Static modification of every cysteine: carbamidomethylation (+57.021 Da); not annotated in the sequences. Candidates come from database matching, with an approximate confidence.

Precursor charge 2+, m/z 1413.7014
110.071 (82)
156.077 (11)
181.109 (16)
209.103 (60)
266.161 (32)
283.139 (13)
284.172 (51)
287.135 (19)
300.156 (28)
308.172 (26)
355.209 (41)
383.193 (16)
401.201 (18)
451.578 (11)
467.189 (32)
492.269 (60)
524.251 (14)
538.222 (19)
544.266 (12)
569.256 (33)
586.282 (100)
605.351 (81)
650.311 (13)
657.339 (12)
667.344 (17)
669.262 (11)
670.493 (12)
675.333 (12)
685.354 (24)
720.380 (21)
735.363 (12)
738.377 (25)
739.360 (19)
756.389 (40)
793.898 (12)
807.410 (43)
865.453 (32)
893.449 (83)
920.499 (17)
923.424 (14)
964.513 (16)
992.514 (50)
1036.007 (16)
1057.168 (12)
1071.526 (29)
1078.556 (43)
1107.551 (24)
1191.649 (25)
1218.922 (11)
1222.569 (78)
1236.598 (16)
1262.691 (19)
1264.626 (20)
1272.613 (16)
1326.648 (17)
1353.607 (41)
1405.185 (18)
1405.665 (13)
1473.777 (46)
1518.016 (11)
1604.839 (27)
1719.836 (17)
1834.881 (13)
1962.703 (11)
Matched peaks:
y2 +HK	284.172
y3 +A	355.209
y4 +H	492.269
y5 +L	605.351
y6 +D	720.380
y7 +S	807.410
y8 +L	920.499
y10 +SA	1078.556
y11 +L	1191.649
y12 +A	1262.691
y14 +PN	1473.777
y15 +M	1604.839
y16 +D	1719.836
y17 +D	1834.881
y19++ +HV	1036.007
y20++ +A	1071.526
b3 +DAL	300.156
b4 +T	401.201
b6 +NA	586.282
b7 +V	685.354
b8 +A	756.389
b9 +H	893.449
b10 +V	992.514
b11 +D	1107.551
b12 +D	1222.569
b13 +M	1353.607
b24++	1236.598
y2-H2O	266.161
y15-H2O++	793.898
b4-H2O	383.193
b6-NH3	569.256
b7-H2O	667.344
b8-H2O	738.377
b8-NH3	739.360
a9	865.453
prec-NH3++	1405.185
int(AH-CO)	181.109
int(AH)	209.103
int(PNA)	283.139
int(TNA)	287.135
int(VAH)	308.172
int(HVDD)	467.189
imm. H	110.071
First choice: DALTNAVAHVDDMPNALSALSDLHAHK (0.99)
Mods: none | Elemental formula: C120H192N36O41S | Monoisotopic mass: 2825.3766 Da | Mass error: +4.1 ppm | Explained intensity: 84% | Bonds covered: 20 of 26 | Protein match: Hemoglobin subunit alpha (HBA1, P69905) | Protein positions: 65-91 | Protein's organism: Homo sapiens | Order not shown by the fragments: D1-L3, N5-A6, P14-N15, S18-A19, H26-K27

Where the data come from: Source species: Homo sapiens. Recorded for this sample: clinical group: histologically normal; time: adult; material: lung; extract: basic reversed-phase peptide fractionation; method: basic reversed-phase fractionation, LTQ Orbitrap Velos; fraction: 13. The method of fragmentation was HCD.